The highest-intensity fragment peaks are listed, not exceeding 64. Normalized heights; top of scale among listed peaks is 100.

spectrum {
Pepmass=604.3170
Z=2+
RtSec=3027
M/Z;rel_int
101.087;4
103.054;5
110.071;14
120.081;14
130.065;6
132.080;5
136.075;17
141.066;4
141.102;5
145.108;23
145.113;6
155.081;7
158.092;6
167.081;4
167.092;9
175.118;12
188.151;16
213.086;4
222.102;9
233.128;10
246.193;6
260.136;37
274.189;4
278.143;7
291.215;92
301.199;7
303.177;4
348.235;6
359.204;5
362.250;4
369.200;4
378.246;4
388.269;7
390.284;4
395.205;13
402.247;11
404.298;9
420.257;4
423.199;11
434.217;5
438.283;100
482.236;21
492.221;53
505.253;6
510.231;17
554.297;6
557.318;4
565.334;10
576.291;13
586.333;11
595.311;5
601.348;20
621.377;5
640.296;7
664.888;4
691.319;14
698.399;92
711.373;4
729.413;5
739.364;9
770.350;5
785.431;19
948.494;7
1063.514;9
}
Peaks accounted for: [(291.22, "y1 +K[+144.1021]"), (438.28, "y2 +F"), (601.35, "y3 +Y"), (698.40, "y4 +P"), (785.43, "y5 +S"), (948.49, "y6 +Y"), (260.14, "b1 +[+144.1021]-D"), (423.20, "b2 +Y"), (510.23, "b3 +S"), (770.35, "b5 +PY"), (274.19, "y1-NH3"), (492.22, "b3-H2O"), (395.21, "a2"), (482.24, "a3"), (595.31, "prec-H2O 2+"), (120.08, "imm F"), (136.08, "imm Y"), (145.11, "intact tag")]
Rank 1: [+144.1021]-DYSPYFK[+144.1021] - 99%
Elemental formula: C53[13C]6H82N10[15N]2O15
Precursor error: +2.5 ppm
Share of listed intensity explained: 63%
Neutral mass: 1206.619 Da

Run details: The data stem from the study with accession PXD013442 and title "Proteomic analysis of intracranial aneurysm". Sample source (organism): Homo sapiens. Sample conditions: material: brain vessel tissue; groups in itraq mix: control and three intracranial aneurysm subgroups (pooled). The protease here was trypsin. Fragmentation by HCD; spectra measured on LTQ Orbitrap.